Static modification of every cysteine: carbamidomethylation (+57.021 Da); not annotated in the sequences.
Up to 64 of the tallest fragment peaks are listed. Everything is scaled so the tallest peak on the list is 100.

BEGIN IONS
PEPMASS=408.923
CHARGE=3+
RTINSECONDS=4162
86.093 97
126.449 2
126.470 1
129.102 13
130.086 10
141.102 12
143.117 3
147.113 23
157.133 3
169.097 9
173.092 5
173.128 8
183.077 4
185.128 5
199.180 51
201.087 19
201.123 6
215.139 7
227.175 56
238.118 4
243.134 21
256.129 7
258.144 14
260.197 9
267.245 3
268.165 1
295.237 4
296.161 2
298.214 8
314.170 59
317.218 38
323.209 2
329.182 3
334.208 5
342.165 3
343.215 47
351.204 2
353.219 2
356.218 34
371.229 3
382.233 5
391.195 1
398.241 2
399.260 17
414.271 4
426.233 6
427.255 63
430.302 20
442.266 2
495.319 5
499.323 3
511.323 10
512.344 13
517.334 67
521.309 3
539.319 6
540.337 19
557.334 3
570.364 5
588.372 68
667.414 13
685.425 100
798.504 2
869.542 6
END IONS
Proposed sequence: ILEALPASLGLK (confident, 99%)
Monoisotopic mass: 1223.7489 Da | Share of listed intensity explained: 85% | Backbone bonds with an ion: 11 of 11 | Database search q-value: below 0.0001 | Species: Sordaria macrospora | Order not fixed by the main ion series: none
Peak labels: {"147.113": "y1", "260.197": "y2", "317.218": "y3", "430.302": "y4", "517.334": "y5", "588.372": "y6", "685.425": "y7", "343.215": "y7^2", "798.504": "y8", "869.542": "y9", "371.229": "y11^3", "227.175": "b2", "356.218": "b3", "427.255": "b4", "540.337": "b5", "129.102": "y1-H2O", "130.086": "y1-NH3", "499.323": "y5-H2O", "570.364": "y6-H2O", "667.414": "y7-H2O", "334.208": "y7-H2O^2", "199.180": "a2", "399.260": "a4", "512.344": "a5", "141.102": "int. PA-CO", "157.133": "int. AL-CO", "169.097": "int. PA", "173.092": "int. EA-CO", "173.128": "int. SL-CO", "183.077": "int. EA-H2O", "185.128": "int. AL", "201.087": "int. EA", "201.123": "int. SL", "215.139": "int. LE-CO", "238.118": "int. PAS-H2O", "243.134": "int. LE", "256.129": "int. PAS", "258.144": "int. SLG", "296.161": "int. LEA-H2O", "314.170": "int. LEA", "329.182": "int. ASLG", "353.219": "int. ALPA", "426.233": "int. PASLG", "539.319": "int. PASLGL"}

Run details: Sample source (organism): Sordaria macrospora. The digest was prepared with trypsin.